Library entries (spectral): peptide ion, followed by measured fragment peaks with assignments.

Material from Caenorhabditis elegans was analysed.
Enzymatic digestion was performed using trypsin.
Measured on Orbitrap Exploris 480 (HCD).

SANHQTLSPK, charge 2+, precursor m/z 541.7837
121.387 5
129.102 49 y1-H2O
130.085 10 y1-NH3
131.081 25 a2
147.112 25 y1
159.076 15 b2
169.058 6
170.091 8
175.118 12
181.060 11
201.122 8 int. LS
223.153 9
226.154 26 y2-H2O
244.164 100 y2
262.086 9
331.197 29 y3
382.182 13 a4
405.727 24 y7²⁺
410.176 16 b4
415.181 12
436.715 7
445.728 8
446.720 7
454.233 12 y8-NH3²⁺
458.196 9
462.747 24 y8²⁺
471.300 8
490.246 49
496.247 16
498.278 7
514.248 7
515.278 20
524.263 11
525.258 17
532.776 29 prec-H2O²⁺
533.268 45 prec-NH3²⁺
538.237 19 b5
545.326 16 y5
549.277 7
567.277 7
576.260 11
639.282 19 b6
656.369 7
673.385 22 y6
674.378 8
723.327 11
735.350 7
752.356 10
804.359 7
806.368 7
810.444 20 y7
821.390 24 b8-H2O
824.375 14
833.400 8
839.396 29 b8
924.503 10
936.473 6
Probability correct: 99%